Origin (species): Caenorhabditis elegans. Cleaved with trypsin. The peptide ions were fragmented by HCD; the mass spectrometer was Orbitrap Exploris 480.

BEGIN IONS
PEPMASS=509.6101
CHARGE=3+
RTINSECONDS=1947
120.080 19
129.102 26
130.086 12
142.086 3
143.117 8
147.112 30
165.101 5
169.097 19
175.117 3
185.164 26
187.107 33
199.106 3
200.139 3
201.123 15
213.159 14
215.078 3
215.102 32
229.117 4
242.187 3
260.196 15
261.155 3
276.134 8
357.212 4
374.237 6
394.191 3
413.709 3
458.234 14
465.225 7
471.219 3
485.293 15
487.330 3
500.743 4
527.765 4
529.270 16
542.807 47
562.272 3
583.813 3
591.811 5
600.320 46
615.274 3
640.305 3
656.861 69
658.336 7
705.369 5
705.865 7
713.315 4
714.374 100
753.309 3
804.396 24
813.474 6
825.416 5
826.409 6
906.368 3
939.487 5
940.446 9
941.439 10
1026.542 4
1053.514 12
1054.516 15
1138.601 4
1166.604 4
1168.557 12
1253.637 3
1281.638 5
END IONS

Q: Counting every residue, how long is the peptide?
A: 13 residues in total.

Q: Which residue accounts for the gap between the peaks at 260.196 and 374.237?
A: The difference is 114.041, which corresponds to asparagine (N), residue mass 114.043.

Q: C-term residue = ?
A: It is lysine (K).

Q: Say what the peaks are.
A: 147.11 is y1 +K, 260.20 is y2 +L, 374.24 is y3 +N, 813.47 is y7, 485.29 is y8++ +R, 542.81 is y9++ +D, 600.32 is y10++ +D, 656.86 is y11++ +I, 714.37 is y12++ +D, 215.10 is b2 +VD, 129.10 is y1-H2O, 130.09 is y1-NH3, 242.19 is y2-H2O, 357.21 is y3-NH3, 591.81 is y10-NH3++, 705.37 is y12-H2O++, 705.87 is y12-NH3++, 187.11 is a2, 199.11 is internal PT, 201.12 is internal DI-CO, 229.12 is internal DI

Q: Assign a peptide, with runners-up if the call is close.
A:
#1 VDIDDRPTQLNLK: 99%